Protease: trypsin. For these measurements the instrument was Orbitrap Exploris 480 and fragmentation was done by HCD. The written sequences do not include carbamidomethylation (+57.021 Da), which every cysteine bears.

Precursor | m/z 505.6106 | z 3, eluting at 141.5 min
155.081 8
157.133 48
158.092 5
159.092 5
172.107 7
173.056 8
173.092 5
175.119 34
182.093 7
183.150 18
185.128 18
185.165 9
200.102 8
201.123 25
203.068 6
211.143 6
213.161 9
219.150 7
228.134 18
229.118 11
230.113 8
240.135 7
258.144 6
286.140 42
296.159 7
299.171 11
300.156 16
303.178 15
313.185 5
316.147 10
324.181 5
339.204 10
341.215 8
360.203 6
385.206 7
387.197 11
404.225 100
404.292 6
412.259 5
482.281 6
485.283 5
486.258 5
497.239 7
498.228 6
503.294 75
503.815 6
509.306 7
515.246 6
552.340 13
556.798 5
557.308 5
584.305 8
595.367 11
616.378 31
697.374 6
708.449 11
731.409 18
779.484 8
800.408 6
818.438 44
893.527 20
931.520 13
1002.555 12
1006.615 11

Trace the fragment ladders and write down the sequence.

For the precursor at m/z 505.6106 in charge state 3+, the neutral mass is 1513.810 Da.

We read the y series from the C-terminus, starting from water plus a proton (19.018):
y1 175.119: +156.101 = R
y2 303.178: +128.059 = Q
y3 404.225: +101.047 = T
y4 503.294: +99.069 = V
y5 616.378: +113.084 = L/I
y6 731.409: +115.031 = D
y7 818.438: +87.029 = S
y8 931.520: +113.082 = L/I
y9 1002.555: +71.035 = A
Step from the last y ion to MH+: 512.26 = a gap of unknown composition

b ions in order from the N-terminus, measured from a proton (1.007):
b2 173.056: +172.049 = a gap that fits D + G (order open)
b3 286.140: +113.084 = L/I
b4 385.206: +99.066 = V
b6 584.305: +199.099 = a gap that fits A + Q (order open)

b 385.206 plus y 1002.555 differs from the neutral mass plus two protons by 128.06 = Q

Result: [172.049]LVQALSDLVTQR, incomplete where a mass is shown. Each L may be isoleucine.

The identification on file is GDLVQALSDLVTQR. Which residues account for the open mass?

172.049: GD, 172.048 by calculation
The peptide's calculated mass is 1513.810 Da.

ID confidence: 0.99
Peaks accounted for: 175.12 (y1) | 303.18 (y2) | 404.23 (y3) | 503.29 (y4) | 616.38 (y5) | 731.41 (y6) | 818.44 (y7) | 931.52 (y8) | 1002.56 (y9) | 173.06 (b2) | 286.14 (b3) | 385.21 (b4) | 584.31 (b6) | 158.09 (y1-NH3) | 387.20 (y3-NH3) | 485.28 (y4-H2O) | 258.14 (a3) | 172.11 (int. QA-CO) | 185.17 (int. LV-CO) | 200.10 (int. QA) | 201.12 (int. LS) | 203.07 (int. SD) | 213.16 (int. LV) | 228.13 (int. VQ) | 229.12 (int. DL) | 230.11 (int. TQ) | 299.17 (int. VQA) | 313.19 (int. QAL)
Looks chimeric with: AIDLPLNALLHGLR [z=3] - 185.13 (b2) | 300.16 (b3) | 482.28 (y4) | 595.37 (y5) | 708.45 (y6) | 779.48 (y7) | 893.53 (y8) | 1006.62 (y9)